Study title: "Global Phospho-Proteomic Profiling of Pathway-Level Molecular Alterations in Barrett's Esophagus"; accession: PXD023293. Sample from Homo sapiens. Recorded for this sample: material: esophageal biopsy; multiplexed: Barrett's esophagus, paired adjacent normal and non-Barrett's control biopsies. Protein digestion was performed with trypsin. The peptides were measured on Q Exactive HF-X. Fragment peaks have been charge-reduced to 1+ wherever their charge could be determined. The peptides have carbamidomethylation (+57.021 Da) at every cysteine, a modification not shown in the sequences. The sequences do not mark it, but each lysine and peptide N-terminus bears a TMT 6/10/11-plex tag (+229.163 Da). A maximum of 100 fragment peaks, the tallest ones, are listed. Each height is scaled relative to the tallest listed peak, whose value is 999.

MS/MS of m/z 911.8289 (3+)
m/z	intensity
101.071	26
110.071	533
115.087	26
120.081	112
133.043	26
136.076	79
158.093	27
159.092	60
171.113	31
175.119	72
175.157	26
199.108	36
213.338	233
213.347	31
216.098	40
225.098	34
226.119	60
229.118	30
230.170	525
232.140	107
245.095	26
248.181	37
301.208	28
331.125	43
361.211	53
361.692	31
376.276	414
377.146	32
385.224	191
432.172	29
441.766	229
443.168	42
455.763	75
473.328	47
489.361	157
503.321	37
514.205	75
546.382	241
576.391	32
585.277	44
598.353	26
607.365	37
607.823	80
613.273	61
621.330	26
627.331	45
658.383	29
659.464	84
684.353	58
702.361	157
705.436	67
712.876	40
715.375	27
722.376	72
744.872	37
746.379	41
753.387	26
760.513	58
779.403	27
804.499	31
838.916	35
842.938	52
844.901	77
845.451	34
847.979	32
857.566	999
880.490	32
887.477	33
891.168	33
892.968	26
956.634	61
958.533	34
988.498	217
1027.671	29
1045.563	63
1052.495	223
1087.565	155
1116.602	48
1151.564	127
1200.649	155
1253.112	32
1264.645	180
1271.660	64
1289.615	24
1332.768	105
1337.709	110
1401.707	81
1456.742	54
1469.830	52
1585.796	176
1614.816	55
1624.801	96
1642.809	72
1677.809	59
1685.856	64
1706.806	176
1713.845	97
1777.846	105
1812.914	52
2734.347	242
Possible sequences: {"MM(ox)ITSQDVLHSW(diox)AVPTLGLK": "85%", "something else": "15%"}
Formula: C116[13C]8H203N27[15N]2O35S2
Theoretical neutral mass: 2732.4647 Da
Precursor error: +0.1 ppm
Source protein: Cytochrome c oxidase subunit 2 (MT-CO2, P00403)
Location: 152-171
Protein's organism: Homo sapiens
Observed mass: 2732.465 Da
Residues the ladder does not order: M2-I3, S5-D7
Fragment ions: immonium Q at 101.071, immonium H at 110.071, immonium W at 159.092, int AV at 171.113, int PT at 199.108, int SQ at 216.098, int HS at 225.098, intact tag at 230.170, int SQD at 331.125, b1 at 361.211, y1 at 376.276, int SW(diox)A at 377.146, int TSQD at 432.172, int HSW(diox) at 443.168, y2 at 489.361, int HSW(diox)A at 514.205, y3 at 546.382, b3 at 621.330, y10-17^2+ at 658.383, y4 at 659.464, b4 at 722.376, b11^2+ at 744.872, y5 at 760.513, b12-18^2+ at 844.901, y6 at 857.566, y7 at 956.634, b7-64 at 988.498, y8 at 1027.671, b7 at 1052.495, b8-64 at 1087.565, b8 at 1151.564, b9-64 at 1200.649, b9 at 1264.645, y10 at 1332.768, b10-64 at 1337.709, b10 at 1401.707, y11 at 1469.830, b12-64 at 1642.809, b12 at 1706.806, b13-64 at 1713.845, b13 at 1777.846, b14-64 at 1812.914